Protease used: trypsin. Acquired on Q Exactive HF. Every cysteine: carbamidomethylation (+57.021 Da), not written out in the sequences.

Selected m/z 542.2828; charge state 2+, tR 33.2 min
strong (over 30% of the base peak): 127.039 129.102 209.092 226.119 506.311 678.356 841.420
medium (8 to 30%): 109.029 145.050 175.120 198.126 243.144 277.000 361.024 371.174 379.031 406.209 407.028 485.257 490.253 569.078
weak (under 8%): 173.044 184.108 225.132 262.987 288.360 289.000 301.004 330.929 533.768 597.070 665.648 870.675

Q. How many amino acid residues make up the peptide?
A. It has 9 residues.

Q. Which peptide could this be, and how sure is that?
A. NKYGDAFIR, 0.99

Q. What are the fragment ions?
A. 175.120: y1, 506.311: y4, 678.356: y6, 841.420: y7, 485.257: y8^2, 243.144: b2, 406.209: b3, 225.132: b2-18, 226.119: b2-17, 533.768: parent-17^2

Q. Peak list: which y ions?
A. y1, y4, y6, y7 and y8.

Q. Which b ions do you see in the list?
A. b2 and b3.

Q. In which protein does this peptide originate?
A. U6 snRNA-associated Sm-like protein LSm6 (LSM6, P62312), residues 58 to 66.

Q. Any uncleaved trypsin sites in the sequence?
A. n = 1; after K2.